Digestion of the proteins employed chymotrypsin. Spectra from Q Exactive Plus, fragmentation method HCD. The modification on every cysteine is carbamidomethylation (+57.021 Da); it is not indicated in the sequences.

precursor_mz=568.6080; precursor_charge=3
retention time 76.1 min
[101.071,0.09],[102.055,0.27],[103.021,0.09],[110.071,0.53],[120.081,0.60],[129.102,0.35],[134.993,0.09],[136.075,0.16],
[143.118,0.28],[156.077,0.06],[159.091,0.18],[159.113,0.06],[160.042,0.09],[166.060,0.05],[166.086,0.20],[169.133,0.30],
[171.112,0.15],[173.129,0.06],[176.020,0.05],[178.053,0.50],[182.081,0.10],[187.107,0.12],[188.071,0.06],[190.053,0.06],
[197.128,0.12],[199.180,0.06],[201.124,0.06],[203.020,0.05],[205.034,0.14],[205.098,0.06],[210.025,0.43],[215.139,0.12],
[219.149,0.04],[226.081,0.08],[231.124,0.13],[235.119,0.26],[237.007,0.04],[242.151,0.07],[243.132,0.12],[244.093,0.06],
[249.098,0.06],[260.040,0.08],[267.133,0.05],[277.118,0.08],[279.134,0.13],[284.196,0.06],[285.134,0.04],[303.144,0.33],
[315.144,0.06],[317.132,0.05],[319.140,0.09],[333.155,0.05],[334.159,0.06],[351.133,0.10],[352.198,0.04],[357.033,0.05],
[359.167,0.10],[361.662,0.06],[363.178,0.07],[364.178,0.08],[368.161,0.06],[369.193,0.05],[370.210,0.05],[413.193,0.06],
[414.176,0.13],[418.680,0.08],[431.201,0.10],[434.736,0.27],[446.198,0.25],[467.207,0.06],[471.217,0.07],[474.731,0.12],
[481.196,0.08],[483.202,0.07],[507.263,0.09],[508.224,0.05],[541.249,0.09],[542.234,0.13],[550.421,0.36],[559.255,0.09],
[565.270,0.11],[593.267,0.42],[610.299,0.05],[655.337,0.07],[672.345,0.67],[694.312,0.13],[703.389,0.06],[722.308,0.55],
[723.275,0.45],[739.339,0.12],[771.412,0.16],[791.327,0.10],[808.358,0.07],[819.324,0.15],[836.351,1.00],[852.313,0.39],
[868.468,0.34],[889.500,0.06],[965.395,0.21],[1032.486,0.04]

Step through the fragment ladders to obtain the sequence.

Precursor record: m/z 568.6080 | charge 3+ | neutral mass 1702.802 Da.

y ions in order from the C-terminus, measured from water plus a proton (19.018):
y1 166.086: +147.068 = F
y2 303.144: +137.058 = H
y3 431.201: +128.057 = Q
y5 672.345: +241.144 = a gap consistent with L/I + Q
y6 771.412: +99.067 = V
y7 868.468: +97.056 = P
From the final y ion to the whole peptide (MH+): 835.34 = an open gap

b fragments, read from the N-terminus, starting with one proton (1.007):
b ion 359.167: +358.160 = an open gap
b ion 446.198: +87.031 = S
b ion 593.267: +147.069 = F
b ion 722.308: +129.041 = E
b ion 836.351: +114.043 = N

Putting the steps together: <358.160>SFENPV<241.144>QHF. This is not a full sequence.

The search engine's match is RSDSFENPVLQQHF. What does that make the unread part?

RSD accounts for the 358.160 gap (calc. 358.160).
LQ accounts for the 241.144 gap (calc. 241.143).
Total: 1702.806 Da calculated, 1702.802 Da from the precursor.

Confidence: 99%
What each peak is: 836.351 b7, 672.345 y5, 120.081 immonium F, 722.308 b6, 110.071 immonium H, 593.267 b5, 868.468 y7, 303.144 y2, 169.133 int PV-CO, 434.736 y7²⁺, 102.055 immonium E, 446.198 b4, 166.086 y1, 771.412 y6, 819.324 b7-NH3, 542.234 y4-NH3, 414.176 y3-NH3, 694.312 a6, 197.128 int PV, 565.270 a5, 359.167 b3, 431.201 y3, 101.071 immonium Q, 541.249 y4-H2O, 507.263 int LQQH, 418.680 b7²⁺, 226.081 int EN-H2O, 277.118 int FE, 242.151 int LQ, 808.358 a7, 244.093 int EN, 703.389 int PVLQQH, 467.207 b8²⁺, 413.193 y3-H2O, 508.224 b9-NH3²⁺, 370.210 int LQQ, 285.134 y2-H2O